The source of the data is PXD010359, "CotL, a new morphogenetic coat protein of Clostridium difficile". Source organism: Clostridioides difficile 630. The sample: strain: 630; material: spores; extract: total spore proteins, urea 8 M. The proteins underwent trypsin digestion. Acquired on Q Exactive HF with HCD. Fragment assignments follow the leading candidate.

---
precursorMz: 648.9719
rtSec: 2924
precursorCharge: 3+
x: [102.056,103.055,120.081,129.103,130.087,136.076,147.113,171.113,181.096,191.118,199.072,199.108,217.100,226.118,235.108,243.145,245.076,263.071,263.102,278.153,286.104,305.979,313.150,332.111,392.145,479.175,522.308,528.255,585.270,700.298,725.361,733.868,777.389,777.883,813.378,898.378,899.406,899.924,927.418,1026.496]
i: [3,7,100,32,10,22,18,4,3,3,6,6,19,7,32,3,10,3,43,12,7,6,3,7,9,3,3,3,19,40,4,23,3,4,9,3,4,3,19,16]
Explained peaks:
147.11 y(1)
278.15 y(2)
528.26 y(4)
585.27 y(5)
700.30 y(6)
813.38 y(7)
927.42 y(8)
1026.50 y(9)
733.87 y(13)++
777.39 y(14)++
899.41 y(16)++
263.10 b(2)
392.15 b(3)
479.18 b(4)
129.10 y(1)-H2O
130.09 y(1)-NH3
725.36 y(13)-NH3++
235.11 a(2)
171.11 internal-PT-CO
181.10 internal-PT-H2O
199.11 internal-PT
243.15 internal-NK
245.08 internal-DE
313.15 internal-PTN
332.11 internal-DES
102.06 immonium E
120.08 immonium F
136.08 immonium Y
Leading candidate: FDESPTNKVNIN[Deamidated]GSYMK, probability 99%
PTMs: deamidation on N12
Formula: C84H129N21O30S
Calculated mass: 1943.8935 Da
Precursor error: +0.2 ppm
Explained intensity: 87%
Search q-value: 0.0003